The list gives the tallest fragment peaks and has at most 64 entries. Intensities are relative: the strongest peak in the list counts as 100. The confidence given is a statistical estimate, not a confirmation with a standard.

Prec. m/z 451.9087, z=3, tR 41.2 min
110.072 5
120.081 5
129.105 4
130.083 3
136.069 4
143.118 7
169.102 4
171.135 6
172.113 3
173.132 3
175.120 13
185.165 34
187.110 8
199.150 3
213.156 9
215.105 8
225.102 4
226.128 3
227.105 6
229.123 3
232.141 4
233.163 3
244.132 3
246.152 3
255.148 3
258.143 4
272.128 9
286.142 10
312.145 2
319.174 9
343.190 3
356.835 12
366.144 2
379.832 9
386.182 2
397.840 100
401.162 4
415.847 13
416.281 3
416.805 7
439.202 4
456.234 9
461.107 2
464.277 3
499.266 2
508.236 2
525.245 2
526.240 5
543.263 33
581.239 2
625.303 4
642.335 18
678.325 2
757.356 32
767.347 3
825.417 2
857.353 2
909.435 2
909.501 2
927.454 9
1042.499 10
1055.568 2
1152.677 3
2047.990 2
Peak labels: 175.120 -> y(1)+, 232.141 -> y(2)+, 319.174 -> y(3)+, 456.234 -> y(4)+, 543.263 -> y(5)+, 642.335 -> y(6)+, 757.356 -> y(7)+, 927.454 -> y(9)+, 1042.499 -> y(10)+, 213.156 -> b(2)+, 439.202 -> y(4)-NH3+, 525.245 -> y(5)-H2O+, 526.240 -> y(5)-NH3+, 625.303 -> y(6)-NH3+, 185.165 -> a(2)+, 215.105 -> int VD, 286.142 -> int DGL, 110.072 -> immonium H
Best match: VLVDGLDVSHSGR
Confidence: very high
Theoretical neutral mass: 1352.7048 Da
Precursor mass error: -0.4 ppm
Share of listed intensity explained: 44%
Bond coverage: 10 of 12
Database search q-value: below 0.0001
Protein match: ABC-type transporter, ATPase component (Cgl1959, Q8NP62)
Residues: 62-74
Residues the ladder does not order: V1-L2, G5-L6

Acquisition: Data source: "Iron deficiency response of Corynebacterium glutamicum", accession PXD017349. Organism of origin: Corynebacterium glutamicum ATCC 13032. Recorded for this sample: strain: ATCC 13032; genotype: wild type; material: cells; medium: glucose minimal medium; time: late exponential phase; treatment: regular iron; dose: 36 µM iron. The protein sample was treated with trypsin for digestion. Recorded on TripleTOF 6600.